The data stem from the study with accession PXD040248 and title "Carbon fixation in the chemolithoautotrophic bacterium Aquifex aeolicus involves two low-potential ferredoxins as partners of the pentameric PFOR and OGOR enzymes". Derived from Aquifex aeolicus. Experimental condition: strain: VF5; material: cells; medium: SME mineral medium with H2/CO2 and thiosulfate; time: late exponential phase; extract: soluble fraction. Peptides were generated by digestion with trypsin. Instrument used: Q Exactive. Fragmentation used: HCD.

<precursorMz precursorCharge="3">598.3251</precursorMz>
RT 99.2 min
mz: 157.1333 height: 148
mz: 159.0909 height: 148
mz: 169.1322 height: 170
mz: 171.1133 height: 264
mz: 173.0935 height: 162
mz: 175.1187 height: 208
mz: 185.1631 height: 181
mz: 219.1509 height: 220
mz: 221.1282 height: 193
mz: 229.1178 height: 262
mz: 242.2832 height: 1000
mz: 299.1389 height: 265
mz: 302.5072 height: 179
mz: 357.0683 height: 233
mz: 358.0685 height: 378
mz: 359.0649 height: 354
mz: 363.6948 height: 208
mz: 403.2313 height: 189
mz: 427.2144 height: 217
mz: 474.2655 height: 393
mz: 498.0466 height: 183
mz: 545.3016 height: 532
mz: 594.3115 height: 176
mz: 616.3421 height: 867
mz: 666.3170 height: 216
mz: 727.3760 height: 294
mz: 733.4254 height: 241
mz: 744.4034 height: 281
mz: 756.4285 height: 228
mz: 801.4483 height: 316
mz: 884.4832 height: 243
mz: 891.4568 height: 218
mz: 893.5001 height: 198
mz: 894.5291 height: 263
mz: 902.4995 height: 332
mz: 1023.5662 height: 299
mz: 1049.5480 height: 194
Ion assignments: y7 = 616.3421; y6 = 545.3016; y5 = 474.2655; b8 = 902.4995; b7 = 801.4483; y8-NH3 = 727.3760; y8 = 744.4034; b8-H2O = 884.4832; a2 = 219.1509; y9 = 891.4568; internal-PSIE = 427.2144; b9 = 1049.5480; y4 = 403.2313
Candidate sequences: {"FVKPSIETFQAAAANAK": "highly likely, 90%"}
Modifications: none; Chemical formula: C82H129N21O24; Theoretical neutral mass: 1791.9519 Da; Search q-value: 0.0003; Protein match: Phosphate-binding protein (pstS, O67815); Residues: 237-253; Measured neutral mass: 1791.953 Da; Order not shown by the fragments: F1-E7, A14-K17